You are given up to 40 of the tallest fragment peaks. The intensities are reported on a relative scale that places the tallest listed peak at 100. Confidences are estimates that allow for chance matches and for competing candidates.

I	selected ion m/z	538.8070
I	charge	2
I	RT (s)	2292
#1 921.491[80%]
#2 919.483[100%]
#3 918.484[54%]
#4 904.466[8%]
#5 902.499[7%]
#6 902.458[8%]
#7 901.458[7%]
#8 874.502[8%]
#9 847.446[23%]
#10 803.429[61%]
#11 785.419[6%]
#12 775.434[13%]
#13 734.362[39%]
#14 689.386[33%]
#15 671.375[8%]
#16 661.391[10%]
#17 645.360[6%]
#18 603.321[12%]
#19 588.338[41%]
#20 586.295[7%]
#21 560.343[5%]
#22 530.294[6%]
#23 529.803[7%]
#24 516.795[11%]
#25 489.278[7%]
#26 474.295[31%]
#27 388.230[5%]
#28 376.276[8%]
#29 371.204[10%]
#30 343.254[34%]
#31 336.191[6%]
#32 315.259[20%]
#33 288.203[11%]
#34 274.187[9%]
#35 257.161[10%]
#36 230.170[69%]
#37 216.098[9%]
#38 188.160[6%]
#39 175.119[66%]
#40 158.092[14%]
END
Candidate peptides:
1. (tmt)-LMNTNVR: 0.99
PTMs: a TMT 6/10/11-plex tag on the N-terminus
Explained intensity: 62%
Bond coverage: 6 of 6
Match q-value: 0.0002
Protein match: LD44221p (CG11005, Q8SX57)
Measured neutral mass: 1075.599 Da
Fragment annotation:
175.12 y1
274.19 y2
388.23 y3
489.28 y4
603.32 y5
734.36 y6
343.25 b1
474.30 b2
588.34 b3
689.39 b4
803.43 b5
902.50 b6
158.09 y1-NH3
257.16 y2-NH3
371.20 y3-NH3
586.30 y5-NH3
671.38 b4-H2O
785.42 b5-H2O
315.26 a1
560.34 a3
661.39 a4
775.43 a5
874.50 a6
529.80 precursor-H2O²⁺
530.29 precursor-NH3²⁺
216.10 int NT
230.17 intact tag

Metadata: Derived from Drosophila melanogaster. Experimental condition: run type: fraction series; strain: w1118; material: thorax (skeletal muscle), male; mixed conditions: age 1 week and 8 weeks; fraction: 1. The protease used was trypsin. MS2 spectra: HCD, acquired on Orbitrap Fusion.